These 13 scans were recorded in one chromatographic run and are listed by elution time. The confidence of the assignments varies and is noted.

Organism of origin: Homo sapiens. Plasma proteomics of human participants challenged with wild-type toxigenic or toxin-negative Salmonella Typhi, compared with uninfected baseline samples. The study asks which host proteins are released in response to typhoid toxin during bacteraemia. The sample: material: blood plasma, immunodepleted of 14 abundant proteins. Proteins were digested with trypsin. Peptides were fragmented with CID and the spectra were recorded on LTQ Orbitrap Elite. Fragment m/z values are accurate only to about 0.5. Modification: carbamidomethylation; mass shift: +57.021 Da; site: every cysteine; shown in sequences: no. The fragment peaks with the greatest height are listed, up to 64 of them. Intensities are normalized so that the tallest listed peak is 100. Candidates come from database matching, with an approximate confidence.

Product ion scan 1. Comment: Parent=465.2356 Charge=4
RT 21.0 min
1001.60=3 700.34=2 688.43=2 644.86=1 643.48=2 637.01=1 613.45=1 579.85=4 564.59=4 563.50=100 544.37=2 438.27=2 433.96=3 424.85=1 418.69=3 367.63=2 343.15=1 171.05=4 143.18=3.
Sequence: CCHICKLPGRVMGIR isolated at M+1 (prob. 35%)
Identified fragments: b9^2 or y10^2 563.50, y12^2 700.34

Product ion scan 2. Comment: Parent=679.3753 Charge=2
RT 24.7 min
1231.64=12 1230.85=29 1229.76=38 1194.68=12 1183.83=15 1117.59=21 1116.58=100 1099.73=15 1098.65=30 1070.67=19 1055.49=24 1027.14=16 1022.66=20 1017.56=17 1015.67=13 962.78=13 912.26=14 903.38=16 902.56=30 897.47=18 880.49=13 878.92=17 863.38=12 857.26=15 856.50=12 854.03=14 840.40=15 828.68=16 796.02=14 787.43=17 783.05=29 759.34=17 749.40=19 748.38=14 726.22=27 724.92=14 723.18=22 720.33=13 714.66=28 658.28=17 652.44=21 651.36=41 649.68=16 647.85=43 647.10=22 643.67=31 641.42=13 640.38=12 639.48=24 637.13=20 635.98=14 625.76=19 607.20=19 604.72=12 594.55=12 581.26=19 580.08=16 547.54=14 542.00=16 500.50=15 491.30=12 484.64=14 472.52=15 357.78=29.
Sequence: KLTIS[Formyl]EQNIQR (prob. 90%)
Error: -0.1 ppm
Identified fragments: y5-NH3 641.42, y5 658.28, y6 787.43, b7 828.68, y7 902.56, y7 M+1 903.38, y8 1015.67, b9 1055.49, y9 1116.58, y9 M+1 1117.59, b10 1183.83, y10 1229.76, y10 M+1 1230.85

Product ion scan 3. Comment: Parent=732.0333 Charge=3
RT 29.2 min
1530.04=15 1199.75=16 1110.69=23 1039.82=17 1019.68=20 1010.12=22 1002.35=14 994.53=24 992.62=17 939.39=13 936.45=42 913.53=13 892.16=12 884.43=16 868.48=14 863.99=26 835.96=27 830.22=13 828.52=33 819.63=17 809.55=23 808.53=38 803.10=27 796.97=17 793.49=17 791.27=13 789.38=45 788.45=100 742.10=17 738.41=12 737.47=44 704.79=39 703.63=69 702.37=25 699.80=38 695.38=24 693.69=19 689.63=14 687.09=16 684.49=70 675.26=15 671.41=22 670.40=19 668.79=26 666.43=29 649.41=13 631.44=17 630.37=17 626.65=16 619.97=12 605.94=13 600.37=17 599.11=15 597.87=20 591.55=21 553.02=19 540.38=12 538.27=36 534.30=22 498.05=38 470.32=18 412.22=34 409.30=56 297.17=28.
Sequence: no reliable match

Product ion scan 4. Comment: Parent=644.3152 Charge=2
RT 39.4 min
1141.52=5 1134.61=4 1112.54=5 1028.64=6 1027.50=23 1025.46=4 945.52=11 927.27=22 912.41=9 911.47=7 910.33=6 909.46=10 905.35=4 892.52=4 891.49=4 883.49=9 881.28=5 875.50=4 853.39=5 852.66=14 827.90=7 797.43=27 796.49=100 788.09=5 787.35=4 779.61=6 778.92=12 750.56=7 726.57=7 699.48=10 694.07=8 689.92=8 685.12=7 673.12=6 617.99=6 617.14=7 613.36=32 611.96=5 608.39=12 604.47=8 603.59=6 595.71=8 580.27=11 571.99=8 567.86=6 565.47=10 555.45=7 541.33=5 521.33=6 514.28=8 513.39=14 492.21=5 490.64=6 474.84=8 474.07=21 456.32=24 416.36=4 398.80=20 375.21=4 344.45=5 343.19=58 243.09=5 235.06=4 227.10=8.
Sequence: EMSGSPAS[Formyl]GIPVK (prob. 85%)
Error: -1.4 ppm
Identified fragments: b2-H2O 243.09, y3 343.19, y8^2 398.80, y4 456.32, b5-H2O 474.07, b5 492.21, y5 513.39, y12^2 580.27, y7 699.48, y8 796.49, y8 M+1 797.43, y9 883.49, b10 945.52, y11 1027.50, y11 M+1 1028.64, b12 1141.52

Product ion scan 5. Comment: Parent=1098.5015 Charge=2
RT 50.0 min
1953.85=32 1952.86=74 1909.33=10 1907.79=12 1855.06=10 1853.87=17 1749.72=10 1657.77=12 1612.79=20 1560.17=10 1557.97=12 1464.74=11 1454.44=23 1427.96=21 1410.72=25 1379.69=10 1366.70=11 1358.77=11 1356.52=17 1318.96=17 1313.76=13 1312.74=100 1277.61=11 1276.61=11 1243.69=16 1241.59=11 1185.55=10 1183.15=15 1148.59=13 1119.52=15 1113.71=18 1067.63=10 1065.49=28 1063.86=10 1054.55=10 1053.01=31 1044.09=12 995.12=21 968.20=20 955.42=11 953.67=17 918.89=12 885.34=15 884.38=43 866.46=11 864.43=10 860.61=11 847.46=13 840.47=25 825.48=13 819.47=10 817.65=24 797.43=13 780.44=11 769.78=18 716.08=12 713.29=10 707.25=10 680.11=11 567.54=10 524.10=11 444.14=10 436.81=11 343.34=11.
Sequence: KCSYTEDAQCIDGTIE[Dehydrated]VPK (prob. 55%); KCSYTEDAQCIDGT[Dehydrated]IEVPK (prob. 25%); KCSYTEDAQCID[Dehydrated]GTIEVPK (prob. 5%)
Identified fragments for the first candidate: y3 343.34, y5 567.54, y8 840.47, b7-H2O 866.46, b7 884.38, b7 M+1 885.34, y9 953.67, b8 955.42, b9-H2O 1065.49, y10 1113.71, y11 1241.59, b10 1243.69, y12 1312.74, y12 M+1 1313.76, b11 1356.52, y13-NH3 1410.72, y13 1427.96, b14-NH3 1612.79, y15 1657.77, b16 1853.87, b16 M+1 1855.06, y17 1907.79, b17 1952.86, b17 M+1 1953.85

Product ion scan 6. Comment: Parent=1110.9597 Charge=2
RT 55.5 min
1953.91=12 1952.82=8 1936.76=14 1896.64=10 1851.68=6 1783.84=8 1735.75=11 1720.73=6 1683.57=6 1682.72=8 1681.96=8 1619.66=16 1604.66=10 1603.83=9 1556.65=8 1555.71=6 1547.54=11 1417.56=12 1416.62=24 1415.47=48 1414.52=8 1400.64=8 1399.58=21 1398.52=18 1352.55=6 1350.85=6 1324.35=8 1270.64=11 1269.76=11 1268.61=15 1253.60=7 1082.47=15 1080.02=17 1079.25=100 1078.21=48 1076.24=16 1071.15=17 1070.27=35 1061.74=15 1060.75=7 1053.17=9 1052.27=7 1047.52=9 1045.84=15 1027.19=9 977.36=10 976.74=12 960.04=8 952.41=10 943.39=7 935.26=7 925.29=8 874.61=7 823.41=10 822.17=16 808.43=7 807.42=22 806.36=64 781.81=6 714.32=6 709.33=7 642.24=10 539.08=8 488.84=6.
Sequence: MHSM[Oxidation]N[Deamidated]GFMYGNQPGLTMCK (prob. 80%)
Identified fragments: y4 539.08, y6 709.33, y7 806.36, y7 M+1 807.42, b7 822.17, a8 925.29, b8-H2O 935.26, y17^2 976.74, y11 1268.61, y11 M+1 1269.76, b12-NH3 1398.52, y12 1399.58, y12 M+1 1400.64, b12 1415.47, b12 M+1 1416.62, y14 1603.83, y14 M+1 1604.66, b16 1783.84, b17-H2O 1896.64, y17 1952.82, y17 M+1 1953.91

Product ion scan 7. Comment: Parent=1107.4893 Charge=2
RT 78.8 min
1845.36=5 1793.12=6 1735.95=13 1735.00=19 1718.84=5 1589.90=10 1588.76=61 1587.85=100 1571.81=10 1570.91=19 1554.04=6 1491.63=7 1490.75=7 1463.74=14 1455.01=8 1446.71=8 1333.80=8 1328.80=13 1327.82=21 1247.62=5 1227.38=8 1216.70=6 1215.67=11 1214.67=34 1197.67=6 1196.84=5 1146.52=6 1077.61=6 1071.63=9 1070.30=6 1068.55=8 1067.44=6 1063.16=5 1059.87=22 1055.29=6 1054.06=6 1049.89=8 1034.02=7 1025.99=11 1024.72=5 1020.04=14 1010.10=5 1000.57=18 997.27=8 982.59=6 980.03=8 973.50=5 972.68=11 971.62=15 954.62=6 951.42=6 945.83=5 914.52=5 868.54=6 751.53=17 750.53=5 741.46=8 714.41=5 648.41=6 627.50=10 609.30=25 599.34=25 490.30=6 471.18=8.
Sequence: [Formyl]-KCYFPYLENGYNQNYGR (prob. 85%)
Error: +0.2 ppm
Identified fragments: a4 599.34, b4-H2O 609.30, b4 627.50, y6 751.53, y7 914.52, y8-NH3 954.62, y8 971.62, b7-H2O 982.59, b7 1000.57, y9-NH3 1068.55, y10-H2O 1196.84, y10-NH3 1197.67, y10 1214.67, y10 M+1 1215.67, y11 1327.82, y11 M+1 1328.80, b11-NH3 1446.71, b11 1463.74, y12 1490.75, y12 M+1 1491.63, y13-NH3 1570.91, y13-NH3 M+1 1571.81, y13 1587.85, y13 M+1 1588.76, y14 1735.00, y14 M+1 1735.95

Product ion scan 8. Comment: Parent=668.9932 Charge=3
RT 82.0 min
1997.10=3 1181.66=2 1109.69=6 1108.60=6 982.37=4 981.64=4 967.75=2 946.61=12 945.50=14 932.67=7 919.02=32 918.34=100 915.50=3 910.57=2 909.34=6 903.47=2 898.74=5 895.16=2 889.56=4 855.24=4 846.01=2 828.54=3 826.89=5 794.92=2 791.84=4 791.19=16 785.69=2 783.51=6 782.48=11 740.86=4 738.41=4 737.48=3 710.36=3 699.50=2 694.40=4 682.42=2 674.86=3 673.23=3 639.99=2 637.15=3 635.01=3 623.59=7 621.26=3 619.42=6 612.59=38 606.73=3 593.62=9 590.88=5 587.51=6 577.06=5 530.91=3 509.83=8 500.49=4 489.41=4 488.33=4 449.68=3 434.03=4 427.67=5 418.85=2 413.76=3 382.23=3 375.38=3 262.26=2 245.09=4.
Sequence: AVGS[Dehydrated]GATFSHYYYMILSR (prob. 75%); AVGSGAT[Dehydrated]FSHYYYMILSR (prob. 10%)
Identified fragments for the first candidate: y2 262.26, y3 375.38, y4 488.33, b11^2 530.91, y15^3 593.62, b12^2 or y16^3 612.59, y5 619.42, y9^2 623.59, b8 673.23, y6 782.48, y6 M+1 783.51, y12^2 791.19, y14-H2O^2 846.01, y14^2 855.24, y15^2 889.56, y16^2 918.34, y7 945.50, y17^2 967.75, y8 1108.60

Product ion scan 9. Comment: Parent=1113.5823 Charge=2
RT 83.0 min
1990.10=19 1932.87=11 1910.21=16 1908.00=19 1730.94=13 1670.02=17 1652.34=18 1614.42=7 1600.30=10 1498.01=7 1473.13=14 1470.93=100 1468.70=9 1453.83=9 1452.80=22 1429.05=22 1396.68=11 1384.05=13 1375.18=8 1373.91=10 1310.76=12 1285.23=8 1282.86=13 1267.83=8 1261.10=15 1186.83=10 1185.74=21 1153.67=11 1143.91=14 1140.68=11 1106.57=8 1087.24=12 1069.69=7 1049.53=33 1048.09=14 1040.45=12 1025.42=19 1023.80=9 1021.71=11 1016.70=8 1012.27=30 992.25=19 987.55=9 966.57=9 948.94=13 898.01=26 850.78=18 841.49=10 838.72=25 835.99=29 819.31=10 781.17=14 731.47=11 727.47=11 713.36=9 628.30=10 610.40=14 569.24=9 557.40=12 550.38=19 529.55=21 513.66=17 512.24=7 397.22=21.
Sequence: VVGGEDAKPGQFPWQVVLN[Deamidated]GK (prob. 95%)
Error: +0.9 ppm
Identified fragments: b6 557.40, b7-H2O 610.40, b7 628.30, b19^2 1012.27, b11-NH3 1021.71, y9-H2O 1023.80, b12 1185.74, b12 M+1 1186.83, b13 1282.86, y12 1373.91, b14 1468.70, y13 1470.93, y15 1670.02, b18 1908.00

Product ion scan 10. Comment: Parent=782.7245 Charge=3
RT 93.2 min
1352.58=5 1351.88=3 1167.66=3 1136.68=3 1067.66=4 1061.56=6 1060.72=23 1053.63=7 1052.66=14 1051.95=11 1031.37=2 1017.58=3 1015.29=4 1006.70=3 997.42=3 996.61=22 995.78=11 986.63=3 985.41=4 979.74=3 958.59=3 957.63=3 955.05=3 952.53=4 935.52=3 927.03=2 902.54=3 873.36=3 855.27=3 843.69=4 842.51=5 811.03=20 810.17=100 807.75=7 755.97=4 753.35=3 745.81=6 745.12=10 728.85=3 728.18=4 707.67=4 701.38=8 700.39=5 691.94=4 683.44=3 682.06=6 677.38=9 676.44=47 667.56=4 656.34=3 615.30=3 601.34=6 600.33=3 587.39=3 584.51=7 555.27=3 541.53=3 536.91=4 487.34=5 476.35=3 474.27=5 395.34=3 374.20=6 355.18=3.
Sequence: LLQD[Dehydrated]EFPGIPSPLDAAVECHR (prob. 30%); LLQDE[Dehydrated]FPGIPSPLDAAVECHR (prob. 10%)
Identified fragments for the first candidate: b3 355.18, y4 601.34, y12^2 676.44, y5 700.39, y20^3 745.12, y15^2 810.17, y7 842.51, y8 957.63, b9 995.78, y18^2 996.61, y19-H2O^2 or y19-NH3^2 1051.95, y9-H2O 1052.66, y19^2 1060.72, y10 1167.66

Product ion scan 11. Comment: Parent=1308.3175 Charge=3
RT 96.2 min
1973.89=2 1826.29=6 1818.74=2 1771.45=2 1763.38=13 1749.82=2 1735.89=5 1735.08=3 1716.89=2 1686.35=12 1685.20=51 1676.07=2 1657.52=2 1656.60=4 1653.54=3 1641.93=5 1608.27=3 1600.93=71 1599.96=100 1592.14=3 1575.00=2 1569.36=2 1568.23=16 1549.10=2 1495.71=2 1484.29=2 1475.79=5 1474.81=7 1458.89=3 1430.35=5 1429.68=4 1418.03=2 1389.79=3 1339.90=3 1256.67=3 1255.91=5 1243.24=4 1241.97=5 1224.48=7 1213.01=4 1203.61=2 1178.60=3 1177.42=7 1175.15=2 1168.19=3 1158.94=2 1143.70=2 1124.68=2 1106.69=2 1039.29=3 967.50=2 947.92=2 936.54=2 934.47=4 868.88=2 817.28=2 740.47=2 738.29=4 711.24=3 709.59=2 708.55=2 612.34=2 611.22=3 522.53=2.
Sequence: VVAQGVGIPEDSIFTM[Oxidation]ADRGECVPGEQ[Deamidated]EPEPILIPR (prob. 40%)
Identified fragments: y6 708.55, y13^2 738.29, y8 934.47, y18^2 1039.29, b23^2 1224.48, y22^2 1255.91, y25^2 1429.68, y28^2 1599.96, b30^2 1608.27, y30^2 1685.20, y32^2 1763.38, b34^2 1826.29

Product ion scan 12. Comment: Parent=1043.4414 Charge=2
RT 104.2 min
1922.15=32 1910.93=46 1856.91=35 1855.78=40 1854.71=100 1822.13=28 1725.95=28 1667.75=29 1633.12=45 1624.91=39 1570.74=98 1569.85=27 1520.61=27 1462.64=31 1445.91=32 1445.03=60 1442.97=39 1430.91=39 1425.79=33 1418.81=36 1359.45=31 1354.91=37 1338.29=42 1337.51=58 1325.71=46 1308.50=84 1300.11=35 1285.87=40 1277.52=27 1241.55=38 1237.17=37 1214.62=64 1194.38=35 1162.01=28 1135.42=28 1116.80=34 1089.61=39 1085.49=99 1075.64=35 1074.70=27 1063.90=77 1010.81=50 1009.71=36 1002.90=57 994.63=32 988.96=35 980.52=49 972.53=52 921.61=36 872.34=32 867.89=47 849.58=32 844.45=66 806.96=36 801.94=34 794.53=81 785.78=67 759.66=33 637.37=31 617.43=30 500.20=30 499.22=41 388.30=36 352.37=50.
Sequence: [Formyl]-CYFPYLENGYNQNYGR (prob. 40%)
Identified fragments: b2 352.37, b3 499.22, y5 637.37, y13^2 794.53, y14^2 867.89, b6 872.34, y9 1085.49, y10 1214.62, y13-H2O 1569.85, b14 1854.71, b14 M+1 1855.78

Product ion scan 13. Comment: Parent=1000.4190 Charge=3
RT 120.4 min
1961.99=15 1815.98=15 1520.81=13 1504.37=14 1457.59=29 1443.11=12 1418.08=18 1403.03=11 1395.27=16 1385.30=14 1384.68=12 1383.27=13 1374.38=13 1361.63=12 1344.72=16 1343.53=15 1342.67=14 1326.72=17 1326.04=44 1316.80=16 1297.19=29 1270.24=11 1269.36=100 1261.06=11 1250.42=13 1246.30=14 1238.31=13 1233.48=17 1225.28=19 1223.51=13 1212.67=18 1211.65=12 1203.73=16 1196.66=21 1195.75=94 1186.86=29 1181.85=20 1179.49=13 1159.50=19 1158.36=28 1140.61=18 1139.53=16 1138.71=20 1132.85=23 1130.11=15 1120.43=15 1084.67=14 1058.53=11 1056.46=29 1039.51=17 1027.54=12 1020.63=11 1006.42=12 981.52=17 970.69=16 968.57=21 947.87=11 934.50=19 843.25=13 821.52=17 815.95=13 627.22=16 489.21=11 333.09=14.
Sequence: DTTCSSCQAFLAN[Deamidated]LDEFAEDIFLNGC (prob. 40%); DTTCSSCQ[Deamidated]AFLANLDEFAEDIFLNGC (prob. 10%)
Identified fragments for the first candidate: y3-NH3 333.09, b15^2 843.25, b17^2 981.52, b20-H2O^2 1130.11, b10 1158.36, b10 M+1 1159.50, b21^2 1195.75, b22^2 1269.36, b23-H2O^2 1316.80, b23^2 1326.04, b12 1342.67, b13 1457.59, b17 1961.99